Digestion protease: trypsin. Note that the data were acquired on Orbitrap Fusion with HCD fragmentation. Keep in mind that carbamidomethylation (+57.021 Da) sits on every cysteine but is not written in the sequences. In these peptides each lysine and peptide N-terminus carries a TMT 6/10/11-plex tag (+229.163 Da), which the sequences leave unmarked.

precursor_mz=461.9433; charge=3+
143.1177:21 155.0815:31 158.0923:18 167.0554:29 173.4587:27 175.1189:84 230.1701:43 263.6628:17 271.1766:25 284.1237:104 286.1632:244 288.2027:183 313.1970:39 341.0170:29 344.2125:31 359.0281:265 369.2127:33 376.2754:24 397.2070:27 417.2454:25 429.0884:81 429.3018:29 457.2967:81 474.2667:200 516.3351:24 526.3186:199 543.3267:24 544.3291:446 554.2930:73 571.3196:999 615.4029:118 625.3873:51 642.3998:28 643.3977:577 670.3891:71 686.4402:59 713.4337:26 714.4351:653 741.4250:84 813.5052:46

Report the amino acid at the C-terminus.
Arginine, R.

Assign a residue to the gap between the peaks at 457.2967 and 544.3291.
The spacing comes out at 87.0324. That corresponds to serine (S), residue mass 87.0320.

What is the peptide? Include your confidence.
GGLSVAVPGEIR
Reliability: near certain

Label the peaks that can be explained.
155.0815 int. PG, 158.0923 y1-NH3, 175.1189 y1, 230.1701 tag ion, 271.1766 y2-NH3, 284.1237 int. PGE, 286.1632 y5 2+, 288.2027 y2, 344.2125 b2, 397.2070 int. PGEI, 417.2454 y3, 429.3018 a3, 457.2967 b3, 474.2667 y4, 516.3351 a4, 526.3186 b4-H2O, 544.3291 b4, 554.2930 y5-NH3, 571.3196 y5, 615.4029 a5, 625.3873 b5-H2O, 643.3977 b5, 670.3891 y6, 686.4402 a6, 714.4351 b6, 741.4250 y7, 813.5052 b7